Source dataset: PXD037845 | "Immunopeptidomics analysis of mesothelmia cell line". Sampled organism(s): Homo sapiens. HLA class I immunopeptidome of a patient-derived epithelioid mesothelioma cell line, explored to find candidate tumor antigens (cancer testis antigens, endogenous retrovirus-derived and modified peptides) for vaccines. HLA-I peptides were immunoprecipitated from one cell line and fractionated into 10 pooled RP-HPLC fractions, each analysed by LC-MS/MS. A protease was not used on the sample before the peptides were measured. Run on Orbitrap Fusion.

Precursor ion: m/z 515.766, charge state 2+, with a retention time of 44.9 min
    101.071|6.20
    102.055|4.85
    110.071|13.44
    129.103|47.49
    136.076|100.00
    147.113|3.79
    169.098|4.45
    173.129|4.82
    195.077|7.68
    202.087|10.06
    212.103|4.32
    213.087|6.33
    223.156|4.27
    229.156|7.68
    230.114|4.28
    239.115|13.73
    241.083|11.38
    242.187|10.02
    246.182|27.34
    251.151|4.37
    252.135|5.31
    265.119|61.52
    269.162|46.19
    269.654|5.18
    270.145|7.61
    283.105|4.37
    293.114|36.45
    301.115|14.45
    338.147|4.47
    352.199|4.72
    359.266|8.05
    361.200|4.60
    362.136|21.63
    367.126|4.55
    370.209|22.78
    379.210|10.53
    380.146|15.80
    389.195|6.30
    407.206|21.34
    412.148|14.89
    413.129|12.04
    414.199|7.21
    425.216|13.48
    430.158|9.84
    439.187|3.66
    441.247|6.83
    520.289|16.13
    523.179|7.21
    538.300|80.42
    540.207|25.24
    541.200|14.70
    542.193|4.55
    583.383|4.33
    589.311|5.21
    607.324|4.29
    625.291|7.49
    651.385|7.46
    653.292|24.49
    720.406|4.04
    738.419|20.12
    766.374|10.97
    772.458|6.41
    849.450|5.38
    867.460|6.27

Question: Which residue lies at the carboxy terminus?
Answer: Leucine or isoleucine [L/I].

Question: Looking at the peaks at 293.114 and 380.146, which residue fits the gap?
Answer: The gap is 87.032, which matches serine (S), residue mass 87.032.

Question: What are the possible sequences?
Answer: YESLPATHI
P(correct): 0.99

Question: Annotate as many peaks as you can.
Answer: y2 +HI at 269.16, y3 +T at 370.21, y4 +A at 441.25, y5 +P at 538.30, y5^2 at 269.65, y6 +L at 651.39, y7 +S at 738.42, y8 +E at 867.46, b2 +YE at 293.11, b3 +S at 380.15, y2-H2O at 251.15, y3-H2O at 352.20, y5-H2O at 520.29, y7-H2O at 720.41, y8-H2O at 849.45, b3-H2O at 362.14, a2 at 265.12, internal-PA at 169.10, internal-TH at 239.12, internal-PAT-H2O at 252.14, internal-PAT at 270.15, internal-PATH at 407.21, imm E at 102.06, imm H at 110.07, imm Y at 136.08

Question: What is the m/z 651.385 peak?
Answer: The peak at m/z 651.385 is assigned to y6, which represents the last 6 residues (LPATHI), charge 1+.

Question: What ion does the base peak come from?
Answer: m/z 136.076 is imm Y: the immonium ion of tyrosine.